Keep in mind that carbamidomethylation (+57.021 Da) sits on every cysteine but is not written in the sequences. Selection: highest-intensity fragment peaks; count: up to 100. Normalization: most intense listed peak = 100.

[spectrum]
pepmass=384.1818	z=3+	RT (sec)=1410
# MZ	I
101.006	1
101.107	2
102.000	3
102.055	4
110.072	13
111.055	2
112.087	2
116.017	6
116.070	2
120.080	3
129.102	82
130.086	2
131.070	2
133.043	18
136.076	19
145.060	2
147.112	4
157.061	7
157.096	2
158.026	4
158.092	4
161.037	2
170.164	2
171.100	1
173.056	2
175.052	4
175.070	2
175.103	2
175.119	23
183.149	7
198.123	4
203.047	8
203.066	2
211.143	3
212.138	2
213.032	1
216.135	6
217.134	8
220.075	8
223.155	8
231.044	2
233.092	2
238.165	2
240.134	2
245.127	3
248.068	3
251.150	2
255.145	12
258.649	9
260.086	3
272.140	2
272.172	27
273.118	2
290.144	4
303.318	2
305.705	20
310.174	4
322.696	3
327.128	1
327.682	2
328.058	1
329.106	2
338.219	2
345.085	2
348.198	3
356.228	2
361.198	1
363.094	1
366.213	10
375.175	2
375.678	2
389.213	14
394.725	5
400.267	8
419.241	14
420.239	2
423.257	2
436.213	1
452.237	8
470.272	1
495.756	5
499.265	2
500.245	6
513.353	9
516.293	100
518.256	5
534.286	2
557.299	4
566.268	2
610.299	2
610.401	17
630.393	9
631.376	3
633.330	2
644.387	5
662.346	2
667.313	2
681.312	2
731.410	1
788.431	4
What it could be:
* CSDGSKPFPR [99%]
PTMs: only the fixed ones | Calculated monoisotopic mass: 1149.5237 Da | From protein: Group XIIA secretory phospholipase A2 (PLA2G12A, Q9BZM1) | Taxon: Homo sapiens | Neutral mass: 1149.524 Da
Interpreted peaks:
* 101.107 = K immonium
* 112.087 = R-NH3 immonium
* 120.080 = F immonium
* 133.043 = a(1)
* 145.060 = int GS
* 158.092 = y(1)-NH3
* 173.056 = int DG
* 175.070 = int SD-CO
* 175.119 = y(1)
* 198.123 = int SK-H2O
* 203.066 = int SD
* 216.135 = int SK
* 217.134 = int PF-CO
* 220.075 = a(2)
* 245.127 = int PF
* 248.068 = b(2)
* 255.145 = y(2)-NH3
* 258.649 = y(4)++
* 260.086 = int SDG
* 272.172 = y(2)
* 322.696 = y(5)++
* 345.085 = b(3)-H2O
* 363.094 = b(3)
* 366.213 = y(6)++
* 394.725 = y(7)++
* 419.241 = y(3)
* 452.237 = y(8)++
* 470.272 = int KPFP
* 495.756 = y(9)++
* 499.265 = y(4)-NH3
* 516.293 = y(4)
* 644.387 = y(5)
* 731.410 = y(6)
* 788.431 = y(7)

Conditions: Sample species: Homo sapiens. Sample conditions: material: cultured cells incubated with human plasma; treatment: human plasma and biotin (TurboID proximity labeling); extract: streptavidin pull-down of biotinylated proteins. Protein digestion was performed with trypsin. How were the spectra acquired? On Q Exactive, using HCD.